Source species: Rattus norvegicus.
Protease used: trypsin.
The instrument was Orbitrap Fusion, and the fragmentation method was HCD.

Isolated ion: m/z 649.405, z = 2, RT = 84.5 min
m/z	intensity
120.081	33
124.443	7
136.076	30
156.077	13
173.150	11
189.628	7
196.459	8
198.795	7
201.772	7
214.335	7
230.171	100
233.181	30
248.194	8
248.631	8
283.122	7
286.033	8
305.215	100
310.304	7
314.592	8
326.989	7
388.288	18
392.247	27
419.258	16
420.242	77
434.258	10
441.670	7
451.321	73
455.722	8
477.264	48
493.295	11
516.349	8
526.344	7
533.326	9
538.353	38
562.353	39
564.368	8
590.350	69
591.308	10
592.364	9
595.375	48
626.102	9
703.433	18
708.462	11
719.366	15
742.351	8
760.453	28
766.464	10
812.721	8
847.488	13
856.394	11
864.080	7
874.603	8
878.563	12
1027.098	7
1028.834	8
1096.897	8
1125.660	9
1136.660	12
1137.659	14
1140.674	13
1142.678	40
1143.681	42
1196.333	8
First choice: (tmtpro)-DGLLGSK(tmtpro)
Confidence: low
Other contenders: (tmtpro)-DGIIGSK(tmtpro) [low]
These differ only by I and L, which have the same mass.
Peak labels, taking the likeliest candidate: cleaved tag at 305.215 | a1 at 392.247 | b1 at 420.242 | y1 at 451.321 | b2 at 477.264 | y2 at 538.353 | a3 at 562.353 | b3 at 590.350 | y3 at 595.375 | b4 at 703.433 | y4 at 708.462 | b5 at 760.453 | b6 at 847.488 | y6 at 878.563